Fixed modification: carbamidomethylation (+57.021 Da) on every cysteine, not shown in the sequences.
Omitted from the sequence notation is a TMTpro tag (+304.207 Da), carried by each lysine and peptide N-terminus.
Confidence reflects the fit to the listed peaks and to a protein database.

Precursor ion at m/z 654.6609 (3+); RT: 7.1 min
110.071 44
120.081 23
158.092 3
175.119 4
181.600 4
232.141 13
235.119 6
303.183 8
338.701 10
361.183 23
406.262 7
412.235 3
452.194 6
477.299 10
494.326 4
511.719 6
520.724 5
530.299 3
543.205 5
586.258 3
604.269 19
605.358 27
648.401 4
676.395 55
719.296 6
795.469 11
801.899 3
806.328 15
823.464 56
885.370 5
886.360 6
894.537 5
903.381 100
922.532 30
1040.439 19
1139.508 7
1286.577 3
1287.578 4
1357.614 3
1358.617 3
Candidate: TAQAFVHPSDQDEGR [0.99]
Theoretical neutral mass: 1960.9564 Da; Precursor error: +2.3 ppm; Explained intensity: 94%; Cleavages seen: 13 of 14; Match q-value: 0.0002; From protein: tRNA (guanine(6)-N(2))-methyltransferase THUMP3 (Thumpd3, P97770); Protein positions: 487-501; Organism: Mus musculus; Order not fixed by the main ion series: Q11-D12
Ions assigned: 175.12: y1, 232.14: y2, 361.18: y3, 604.27: y5, 719.30: y6, 806.33: y7, 903.38: y8, 452.19: y8^2, 1040.44: y9, 520.72: y9^2, 1139.51: y10, 1286.58: y11, 1357.61: y12, 406.26: b1, 477.30: b2, 605.36: b3, 676.40: b4, 823.46: b5, 922.53: b6, 530.30: b7^2, 158.09: y1-NH3, 586.26: y5-H2O, 885.37: y8-H2O, 886.36: y8-NH3, 511.72: y9-H2O^2, 648.40: a4, 795.47: a5, 894.54: a6, 235.12: int. HP, 543.21: int. PSDQD, 110.07: H immonium, 120.08: F immonium, 1287.58: y11 13C, 1358.62: y12 13C

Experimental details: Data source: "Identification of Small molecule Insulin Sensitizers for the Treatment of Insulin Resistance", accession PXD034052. Species: Mus musculus. Recorded for this sample: multiplex: pooled TMTpro-16plex channels of mixed experimental conditions. Cleavage enzyme: trypsin. Acquisition: HCD on Orbitrap Eclipse.